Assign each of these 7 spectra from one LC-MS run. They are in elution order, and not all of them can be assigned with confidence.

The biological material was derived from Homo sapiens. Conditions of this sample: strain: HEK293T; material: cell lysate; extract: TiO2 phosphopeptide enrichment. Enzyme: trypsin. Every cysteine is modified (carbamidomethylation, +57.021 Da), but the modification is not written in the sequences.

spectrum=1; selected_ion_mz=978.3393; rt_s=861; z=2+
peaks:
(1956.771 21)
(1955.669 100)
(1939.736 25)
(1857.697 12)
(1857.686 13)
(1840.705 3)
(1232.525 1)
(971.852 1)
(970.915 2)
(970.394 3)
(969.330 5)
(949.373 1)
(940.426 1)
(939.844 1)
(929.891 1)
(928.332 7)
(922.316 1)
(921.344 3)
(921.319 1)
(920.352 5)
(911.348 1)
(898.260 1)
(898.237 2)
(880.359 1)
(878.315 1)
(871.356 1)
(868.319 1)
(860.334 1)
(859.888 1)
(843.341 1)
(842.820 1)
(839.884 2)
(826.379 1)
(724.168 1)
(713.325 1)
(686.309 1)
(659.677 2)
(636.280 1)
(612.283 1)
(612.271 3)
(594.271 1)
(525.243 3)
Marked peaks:
m/z 724.168: y5
m/z 898.237: y7
m/z 921.319: y16(2+)
m/z 525.243: b6
m/z 612.271: b7
m/z 713.325: b8
m/z 1232.525: b13
m/z 594.271: b7-H2O
m/z 969.330: p-H2O(2+)
m/z 1955.669: p
Assignment: GGHSSVSTESESSS(+79.97)FHS(+79.97)S 35% or GGHSSVSTESESSS(+79.97)FHSS(+79.97) 10% or GGHSSVSTESESSSFHS(+79.97)S(+79.97) 10% or GGHSSVSTESES(+79.97)SSFHS(+79.97)S 5% or another sequence or form 40%
Observed mass: 1954.664 Da

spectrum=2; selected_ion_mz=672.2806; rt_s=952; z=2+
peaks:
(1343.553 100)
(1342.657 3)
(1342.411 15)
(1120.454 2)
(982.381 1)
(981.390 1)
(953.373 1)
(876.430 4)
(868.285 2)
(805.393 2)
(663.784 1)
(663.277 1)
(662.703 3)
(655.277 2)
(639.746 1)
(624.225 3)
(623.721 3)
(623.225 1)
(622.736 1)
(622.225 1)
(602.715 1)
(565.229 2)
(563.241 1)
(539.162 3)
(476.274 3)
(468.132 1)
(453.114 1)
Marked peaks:
m/z 476.274: y4
m/z 805.393: y7
m/z 876.430: y8
m/z 468.132: b3
m/z 539.162: b4
m/z 868.285: b7
m/z 981.390: b8
m/z 953.373: a8
m/z 663.277: p-H2O(2+)
m/z 1343.553: p
m/z 663.784: p-H2O(2+) isotope
Assignment: SHY(+79.97)AAEEISEK 65% or S(+79.97)HYAAEEISEK 20%
Protein's organism: Homo sapiens
Observed mass: 1342.547 Da

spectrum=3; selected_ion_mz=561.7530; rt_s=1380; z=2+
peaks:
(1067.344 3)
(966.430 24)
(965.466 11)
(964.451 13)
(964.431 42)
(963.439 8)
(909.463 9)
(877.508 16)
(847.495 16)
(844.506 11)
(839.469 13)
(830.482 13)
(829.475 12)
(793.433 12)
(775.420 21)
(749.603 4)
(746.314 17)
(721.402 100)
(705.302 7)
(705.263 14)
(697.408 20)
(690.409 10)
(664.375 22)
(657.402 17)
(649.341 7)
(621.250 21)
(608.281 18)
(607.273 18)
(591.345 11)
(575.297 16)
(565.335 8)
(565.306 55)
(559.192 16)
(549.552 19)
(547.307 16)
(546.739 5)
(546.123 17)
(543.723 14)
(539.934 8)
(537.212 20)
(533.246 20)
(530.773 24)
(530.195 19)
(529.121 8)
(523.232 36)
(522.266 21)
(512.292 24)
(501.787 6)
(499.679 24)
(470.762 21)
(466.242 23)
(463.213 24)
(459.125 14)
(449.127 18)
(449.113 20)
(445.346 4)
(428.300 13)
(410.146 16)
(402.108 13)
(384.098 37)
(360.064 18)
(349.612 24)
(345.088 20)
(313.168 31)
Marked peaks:
m/z 466.242: y4
m/z 565.306: y5
m/z 664.375: y6
m/z 721.402: y7
m/z 964.431: y8
m/z 533.246: y9(2+)
m/z 402.108: b3
m/z 459.125: b4
m/z 384.098: b3-H2O
Assignment: GTY(+79.97)GVVYAGR 99%
Mods: phosphorylation on Y3
Bond coverage: 6 of 9
Protein's organism: Homo sapiens
Observed mass: 1121.491 Da

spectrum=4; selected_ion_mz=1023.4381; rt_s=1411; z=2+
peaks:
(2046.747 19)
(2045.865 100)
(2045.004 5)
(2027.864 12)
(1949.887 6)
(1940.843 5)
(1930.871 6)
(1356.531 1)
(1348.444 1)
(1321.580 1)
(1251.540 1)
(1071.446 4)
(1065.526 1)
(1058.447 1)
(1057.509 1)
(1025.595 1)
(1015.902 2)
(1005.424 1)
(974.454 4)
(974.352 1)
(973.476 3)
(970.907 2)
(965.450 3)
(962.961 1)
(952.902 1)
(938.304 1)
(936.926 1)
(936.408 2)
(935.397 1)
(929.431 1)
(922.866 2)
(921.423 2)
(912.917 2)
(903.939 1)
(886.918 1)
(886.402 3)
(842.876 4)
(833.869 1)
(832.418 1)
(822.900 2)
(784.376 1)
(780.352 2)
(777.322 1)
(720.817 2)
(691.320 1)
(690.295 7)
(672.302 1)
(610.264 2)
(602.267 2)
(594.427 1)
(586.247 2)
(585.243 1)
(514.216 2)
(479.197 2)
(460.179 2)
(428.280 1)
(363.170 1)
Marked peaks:
m/z 690.295: y7
m/z 777.322: y8
m/z 1071.446: b9
m/z 935.397: b17(2+)
m/z 1940.843: b18
m/z 970.907: b18(2+)
m/z 1058.447: y11-H3PO4
m/z 973.476: b9-H3PO4
m/z 1251.540: b11-H2O
m/z 833.869: b15-NH3(2+)
m/z 886.402: b17-H3PO4(2+)
m/z 974.454: p-H3PO4(2+)
m/z 2045.865: p
Assignment: KPVTVS(+79.97)PTT(+79.97)PTSPTEGEAS 50% or KPVT(+79.97)VSPTT(+79.97)PTSPTEGEAS 15% or KPVT(+79.97)VS(+79.97)PTTPTSPTEGEAS 10% or KPVTVS(+79.97)PT(+79.97)TPTSPTEGEAS 10% or another sequence or form 15%
Protein's organism: Homo sapiens
Observed mass: 2044.862 Da

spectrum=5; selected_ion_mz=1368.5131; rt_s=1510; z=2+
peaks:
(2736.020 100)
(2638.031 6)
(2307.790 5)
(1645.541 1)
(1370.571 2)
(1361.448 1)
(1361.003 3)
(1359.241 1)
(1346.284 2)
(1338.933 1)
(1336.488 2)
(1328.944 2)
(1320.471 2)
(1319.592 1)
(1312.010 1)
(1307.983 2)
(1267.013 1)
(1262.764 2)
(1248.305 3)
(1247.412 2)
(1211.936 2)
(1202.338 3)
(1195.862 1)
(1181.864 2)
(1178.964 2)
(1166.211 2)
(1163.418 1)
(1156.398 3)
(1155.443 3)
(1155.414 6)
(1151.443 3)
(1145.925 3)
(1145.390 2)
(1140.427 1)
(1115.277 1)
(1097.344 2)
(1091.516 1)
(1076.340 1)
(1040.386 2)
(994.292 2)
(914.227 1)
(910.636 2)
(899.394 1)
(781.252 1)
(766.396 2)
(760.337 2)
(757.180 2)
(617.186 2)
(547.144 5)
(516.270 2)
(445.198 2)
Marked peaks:
m/z 617.186: y6
m/z 1115.277: y10
m/z 1645.541: y15
m/z 445.198: b4
m/z 760.337: b7
m/z 1145.390: y11-H3PO4
m/z 1267.013: b24-H3PO4(2+)
m/z 2736.020: p
Assignment: DLSEVSETTESTDVKDS(+79.97)SEASDS(+79.97)AS 10% or DLSEVSETTES(+79.97)TDVKDSSEASDS(+79.97)AS 5% or DLSEVSETTESTDVKDS(+79.97)SEAS(+79.97)DSAS 5% or DLSEVSETTES(+79.97)TDVKDSSEAS(+79.97)DSAS 5% or another sequence or form 75%
Observed mass: 2735.012 Da

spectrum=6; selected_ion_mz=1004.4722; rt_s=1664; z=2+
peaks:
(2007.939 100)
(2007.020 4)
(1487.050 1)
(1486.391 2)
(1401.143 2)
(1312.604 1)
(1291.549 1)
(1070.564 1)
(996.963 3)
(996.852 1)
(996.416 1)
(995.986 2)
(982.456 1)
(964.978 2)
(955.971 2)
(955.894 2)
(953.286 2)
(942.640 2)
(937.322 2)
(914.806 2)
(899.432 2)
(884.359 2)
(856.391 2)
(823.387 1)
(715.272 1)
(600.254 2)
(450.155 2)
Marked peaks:
m/z 1070.564: y10
m/z 823.387: b16(2+)
m/z 2007.939: p
Assignment: SGRSPTGNT(+79.97)PPVIDSVSEK 30% or S(+79.97)GRSPTGNTPPVIDSVSEK 15% or SGRS(+79.97)PTGNTPPVIDSVSEK 15% or another sequence or form 40%
Observed mass: 2006.930 Da

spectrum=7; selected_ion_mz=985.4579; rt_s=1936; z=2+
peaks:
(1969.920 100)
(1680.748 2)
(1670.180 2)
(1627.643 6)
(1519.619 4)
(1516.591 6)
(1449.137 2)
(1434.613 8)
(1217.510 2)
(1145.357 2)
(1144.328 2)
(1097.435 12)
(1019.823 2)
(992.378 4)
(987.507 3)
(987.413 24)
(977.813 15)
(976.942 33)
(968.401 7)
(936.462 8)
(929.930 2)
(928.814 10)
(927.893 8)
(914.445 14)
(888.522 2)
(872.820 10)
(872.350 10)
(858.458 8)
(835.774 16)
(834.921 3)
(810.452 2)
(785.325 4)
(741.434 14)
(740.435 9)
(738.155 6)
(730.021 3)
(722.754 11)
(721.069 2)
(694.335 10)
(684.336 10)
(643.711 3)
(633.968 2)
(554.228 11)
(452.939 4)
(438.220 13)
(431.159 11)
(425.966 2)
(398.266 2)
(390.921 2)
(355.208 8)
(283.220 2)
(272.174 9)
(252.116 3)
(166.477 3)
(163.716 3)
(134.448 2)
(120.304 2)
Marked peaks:
m/z 272.174: y2
m/z 554.228: y4
m/z 872.350: y7
m/z 1516.591: y13
m/z 740.435: b7
m/z 355.208: y3-H3PO4
m/z 968.401: y8-H2O
m/z 1097.435: y9-H2O
m/z 1627.643: y14-NH3
m/z 1680.748: b15-H2O
m/z 936.462: p-H3PO4(2+)
m/z 976.942: p-NH3(2+)
Assignment: VLLQASQDENFGNTT(+79.97)PR 85% or another sequence or form 15%
Mods: phosphorylation on T15
Bond coverage: 5 of 16
Protein's organism: Homo sapiens
Observed mass: 1968.901 Da